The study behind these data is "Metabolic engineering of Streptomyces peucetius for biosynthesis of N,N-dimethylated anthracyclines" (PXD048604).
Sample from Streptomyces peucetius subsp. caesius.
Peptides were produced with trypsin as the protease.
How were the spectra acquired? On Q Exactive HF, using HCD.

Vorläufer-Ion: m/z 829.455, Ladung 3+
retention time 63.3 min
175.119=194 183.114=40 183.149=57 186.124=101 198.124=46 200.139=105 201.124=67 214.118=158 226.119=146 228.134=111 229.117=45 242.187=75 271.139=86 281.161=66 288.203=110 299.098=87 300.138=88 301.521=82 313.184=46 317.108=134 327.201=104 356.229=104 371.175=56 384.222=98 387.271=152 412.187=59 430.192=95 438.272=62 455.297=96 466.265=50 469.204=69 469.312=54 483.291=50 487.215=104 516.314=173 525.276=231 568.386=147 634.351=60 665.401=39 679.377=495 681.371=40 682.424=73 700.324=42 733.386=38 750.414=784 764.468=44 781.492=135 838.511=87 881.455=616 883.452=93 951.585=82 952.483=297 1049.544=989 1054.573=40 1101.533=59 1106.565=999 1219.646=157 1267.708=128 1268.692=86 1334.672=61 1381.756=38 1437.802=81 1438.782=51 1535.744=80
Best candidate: IKNIVNVGIGGSDLGPAMAYEVLR (99%)
Elemental formula: C110H184N30O33S
Calculated monoisotopic mass: 2485.3363 Da
Cleavages seen: 20 of 23
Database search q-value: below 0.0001
Residues the ladder does not order: I1-K2, G10-S12
Peak assignments:
y10	1106.565
y9	1049.544
y6	750.414
y7	881.455
y5	679.377
y8	952.483
y9++	525.276
y1	175.119
y4	516.314
VN internal	214.118
y11	1219.646
y3	387.271
b5	568.386
GPA internal	226.119
b7	781.492
GGSD internal	317.108
b13	1267.708
NI internal	228.134
y2	288.203
NI-CO internal	200.139
NIV internal	327.201
b3	356.229
VN-CO internal	186.124
NVGI internal	384.222
KNIV internal	455.297
PAM internal	300.138
b8	838.511
NVG internal	271.139
b15	1437.802
y15	1535.744
b2	242.187
b6	682.424
DL-CO internal	201.124
y12	1334.672
b13++	634.351
PAMA internal	371.175
b4	469.312
VNV internal	313.184
DL internal	229.117
b7-NH3	764.468
b6-NH3	665.401
y6-NH3	733.386